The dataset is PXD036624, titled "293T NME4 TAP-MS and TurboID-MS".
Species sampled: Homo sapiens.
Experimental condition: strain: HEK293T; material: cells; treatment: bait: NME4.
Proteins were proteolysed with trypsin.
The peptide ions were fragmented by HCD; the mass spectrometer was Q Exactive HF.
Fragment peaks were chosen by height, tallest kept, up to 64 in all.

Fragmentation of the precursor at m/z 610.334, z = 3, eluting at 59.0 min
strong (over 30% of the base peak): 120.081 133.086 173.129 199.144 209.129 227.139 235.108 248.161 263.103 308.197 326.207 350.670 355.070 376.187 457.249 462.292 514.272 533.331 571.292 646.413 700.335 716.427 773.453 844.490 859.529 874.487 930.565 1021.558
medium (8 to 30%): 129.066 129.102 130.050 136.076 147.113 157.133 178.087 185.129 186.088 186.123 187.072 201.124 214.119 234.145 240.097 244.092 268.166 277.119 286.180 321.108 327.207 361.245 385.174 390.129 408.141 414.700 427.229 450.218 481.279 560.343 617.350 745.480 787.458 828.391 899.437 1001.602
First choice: (+26.02)-ISVMGGEQAANVLATITK
Chance of being right: 90%
Alternative assignments: none in contention
PTMs: an acetaldehyde adduct on the N-terminus
Backbone bonds with an ion: 16 of 17
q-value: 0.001
Observed mass: 1827.980 Da
Stretches of unproven order: I1-S2
What each peak is:
  147.113 y1 +K
  248.161 y2 +T
  361.245 y3 +I
  462.292 y4 +T
  533.331 y5 +A
  646.413 y6 +L
  745.480 y7 +V
  859.529 y8 +N
  930.565 y9 +A
  1001.602 y10 +A
  227.139 b2 +(+26.02)-IS
  326.207 b3 +V
  457.249 b4 +M
  514.272 b5 +G
  571.292 b6 +G
  700.335 b7 +E
  828.391 b8 +Q
  899.437 b9 +A
  129.102 y1-H2O
  209.129 b2-H2O
  308.197 b3-H2O
  199.144 a2
  157.133 int. LA-CO
  185.129 int. LA
  186.088 int. AN
  186.123 int. NV-CO
  187.072 int. GE
  214.119 int. NV
  244.092 int. GGE